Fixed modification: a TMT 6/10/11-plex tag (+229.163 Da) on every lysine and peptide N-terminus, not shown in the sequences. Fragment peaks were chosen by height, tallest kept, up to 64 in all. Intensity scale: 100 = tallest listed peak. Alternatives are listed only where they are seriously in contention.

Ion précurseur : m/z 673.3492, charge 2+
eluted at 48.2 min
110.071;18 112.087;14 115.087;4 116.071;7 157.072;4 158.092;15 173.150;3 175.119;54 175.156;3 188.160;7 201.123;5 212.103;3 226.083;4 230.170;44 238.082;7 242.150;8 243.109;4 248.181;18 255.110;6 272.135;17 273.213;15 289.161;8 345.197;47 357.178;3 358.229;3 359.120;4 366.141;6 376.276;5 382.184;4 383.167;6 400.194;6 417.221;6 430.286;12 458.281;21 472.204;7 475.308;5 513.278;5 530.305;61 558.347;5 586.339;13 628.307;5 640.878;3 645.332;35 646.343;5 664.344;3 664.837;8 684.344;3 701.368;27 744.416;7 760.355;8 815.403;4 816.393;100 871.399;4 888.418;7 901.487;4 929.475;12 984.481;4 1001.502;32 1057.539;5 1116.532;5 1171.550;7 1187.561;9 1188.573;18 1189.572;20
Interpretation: DLQDDIQNR (confidence 99%)
Elemental formula: C52[13C]4H93N16[15N]O21
Precursor mass error: +0.1 ppm
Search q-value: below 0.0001
Protein match: Microtubule-actin cross-linking factor 1, isoforms 1/2/3/4/5 (MACF1, Q9UPN3)
Location: 3661-3669
Observed mass: 1344.684 Da
Marked peaks:
immonium R-NH3 112.087
y1-NH3 158.092
y1 175.119
intact tag 230.170
internal-LQ 242.150
internal-QN 243.109
y2-NH3 272.135
y2 289.161
b1 345.197
internal-LQD 357.178
internal-QDD 359.120
y3-NH3 400.194
y3 417.221
a2 430.286
b2 458.281
internal-LQDD 472.204
y4-NH3 513.278
y4 530.305
a3 558.347
b3 586.339
y5-NH3 628.307
y5 645.332
parent-H2O²⁺ 664.344
parent-NH3²⁺ 664.837
b4-NH3 684.344
b4 701.368
y6 760.355
b5 816.393
y7-NH3 871.399
y7 888.418
a6 901.487
b6 929.475
y8-NH3 984.481
y8 1001.502
b7 1057.539

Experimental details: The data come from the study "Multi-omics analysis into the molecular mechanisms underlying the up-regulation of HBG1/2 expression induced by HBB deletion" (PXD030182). The material is from Homo sapiens. Experimental condition: strain: HUDEP2; material: cells; mixed conditions: wild type and HBB knockout. Digestion protease: trypsin. Measured on LTQ Orbitrap (HCD).